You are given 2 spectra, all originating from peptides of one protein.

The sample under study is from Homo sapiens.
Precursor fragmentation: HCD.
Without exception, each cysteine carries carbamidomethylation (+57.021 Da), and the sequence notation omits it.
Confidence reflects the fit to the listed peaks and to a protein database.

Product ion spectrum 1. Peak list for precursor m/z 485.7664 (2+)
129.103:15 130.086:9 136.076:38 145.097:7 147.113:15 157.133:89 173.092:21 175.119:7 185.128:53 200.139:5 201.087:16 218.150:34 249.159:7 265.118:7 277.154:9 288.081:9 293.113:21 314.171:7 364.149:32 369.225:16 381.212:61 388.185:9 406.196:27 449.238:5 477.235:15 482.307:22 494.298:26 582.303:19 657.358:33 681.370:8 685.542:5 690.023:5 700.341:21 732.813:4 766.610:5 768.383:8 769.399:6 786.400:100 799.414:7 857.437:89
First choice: LAEYLYAK (0.99)
Fragment ions: y1-H2O 129.103 | y1-NH3 130.086 | imm(Y) 136.076 | y1 147.113 | a2 157.133 | internal AE-CO 173.092 | b2 185.128 | y2-H2O 200.139 | internal AE 201.087 | y2 218.150 | internal YL-CO 249.159 | internal EY-CO 265.118 | internal YL 277.154 | internal EY 293.113 | b3 314.171 | internal AEY 364.149 | y3 381.212 | internal EYL-H2O 388.185 | internal EYL 406.196 | a4 449.238 | b4 477.235 | y4 494.298 | y5 657.358 | y6-H2O 768.383 | y6 786.400 | y7 857.437

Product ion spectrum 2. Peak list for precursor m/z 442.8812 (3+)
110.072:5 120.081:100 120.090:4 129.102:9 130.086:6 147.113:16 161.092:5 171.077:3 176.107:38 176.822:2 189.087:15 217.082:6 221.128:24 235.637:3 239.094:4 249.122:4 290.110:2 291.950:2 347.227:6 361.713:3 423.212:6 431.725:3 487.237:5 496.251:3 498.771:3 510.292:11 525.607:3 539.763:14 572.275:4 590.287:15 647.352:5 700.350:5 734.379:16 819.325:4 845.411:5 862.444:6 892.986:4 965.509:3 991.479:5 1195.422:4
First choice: FTSEQSHYSIK (0.99)
Fragment ions: imm(H) 110.072 | imm(F) 120.081 | y1-H2O 129.102 | y1-NH3 130.086 | y1 147.113 | internal TS-CO 161.092 | internal TS-H2O 171.077 | internal TS 189.087 | internal SE 217.082 | a2 221.128 | b2 249.122 | y3 347.227 | y7-NH3 2+ 423.212 | y7 2+ 431.725 | y8-H2O 2+ 487.237 | y8 2+ 496.251 | y4 510.292 | y9 2+ 539.763 | y10 2+ 590.287 | y5 647.352 | y6 734.379 | y7-NH3 845.411 | y7 862.444 | y8 991.479

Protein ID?
Glutamate decarboxylase 1 (GAD1, Q99259).

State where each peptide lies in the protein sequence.
FTSEQSHYSIK (285-295), LAEYLYAK (486-493).

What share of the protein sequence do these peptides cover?
3% of the sequence (19 out of 594 residues).